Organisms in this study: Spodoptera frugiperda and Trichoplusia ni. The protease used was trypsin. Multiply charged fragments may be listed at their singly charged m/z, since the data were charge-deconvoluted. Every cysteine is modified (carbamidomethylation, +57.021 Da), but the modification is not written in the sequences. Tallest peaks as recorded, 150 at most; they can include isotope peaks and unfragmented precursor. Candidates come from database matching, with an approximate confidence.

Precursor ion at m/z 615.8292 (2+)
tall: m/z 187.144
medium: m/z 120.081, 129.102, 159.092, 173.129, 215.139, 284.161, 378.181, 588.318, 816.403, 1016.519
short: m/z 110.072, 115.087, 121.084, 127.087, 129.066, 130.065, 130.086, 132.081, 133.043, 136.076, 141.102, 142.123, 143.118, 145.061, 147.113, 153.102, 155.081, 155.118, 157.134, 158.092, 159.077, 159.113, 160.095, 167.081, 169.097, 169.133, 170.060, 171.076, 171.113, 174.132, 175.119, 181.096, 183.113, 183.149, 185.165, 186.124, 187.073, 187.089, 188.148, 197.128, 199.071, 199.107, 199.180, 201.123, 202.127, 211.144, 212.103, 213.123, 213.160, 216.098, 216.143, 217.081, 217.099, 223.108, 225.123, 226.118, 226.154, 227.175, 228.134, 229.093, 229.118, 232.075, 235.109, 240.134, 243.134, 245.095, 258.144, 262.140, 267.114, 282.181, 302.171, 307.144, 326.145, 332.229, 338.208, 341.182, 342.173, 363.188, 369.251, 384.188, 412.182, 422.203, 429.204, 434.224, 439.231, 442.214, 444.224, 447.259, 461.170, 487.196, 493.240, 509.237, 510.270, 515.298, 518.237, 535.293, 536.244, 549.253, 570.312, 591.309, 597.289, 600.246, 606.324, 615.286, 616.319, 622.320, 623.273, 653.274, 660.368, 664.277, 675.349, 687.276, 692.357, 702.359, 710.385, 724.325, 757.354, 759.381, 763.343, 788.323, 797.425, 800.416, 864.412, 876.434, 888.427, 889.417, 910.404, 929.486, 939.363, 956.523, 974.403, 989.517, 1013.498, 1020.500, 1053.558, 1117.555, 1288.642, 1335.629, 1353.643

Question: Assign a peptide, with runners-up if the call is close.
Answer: TLSLGGNPIACK (0.99)

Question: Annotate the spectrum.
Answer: y1 at 147.113 | y2 at 307.144 | y3 at 378.181 | y5 at 588.318 | y6 at 702.359 | y7 at 759.381 | y8 at 816.403 | y9 at 929.486 | y10 at 1016.519 | b2 at 215.139 | b3 at 302.171 | y1-H2O at 129.102 | y1-NH3 at 130.086 | b2-H2O at 197.128 | b3-H2O at 284.161 | a2 at 187.144 | int. LG-CO at 143.118 | int. LG at 171.113 | int. LS-CO at 173.129 | int. LS-H2O at 183.113 | int. PI-CO at 183.149 | int. LS at 201.123 | int. PI at 211.144 | int. NP at 212.103 | int. LGG at 228.134 | int. GGN at 229.093 | int. AC at 232.075 | int. SLG-H2O at 240.134 | int. SLG at 258.144 | int. PIA at 282.181 | int. GGNP at 326.145 | int. PIAC at 442.214 | Imm-C(cam) at 133.043 | int. LS-CO iso1 at 174.132 | a2 iso1 at 188.148 | int. LS iso1 at 202.127 | b2 iso1 at 216.143

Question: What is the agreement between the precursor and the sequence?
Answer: Taking 615.8292 as the calculated m/z, the error equals 0.0 ppm.

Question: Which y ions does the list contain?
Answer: y1, y2, y3, y5, y6, y7, y8, y9 and y10.

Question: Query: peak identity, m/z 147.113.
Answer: That's y1 at m/z 147.113, in other words the last residue (K), charge 1+.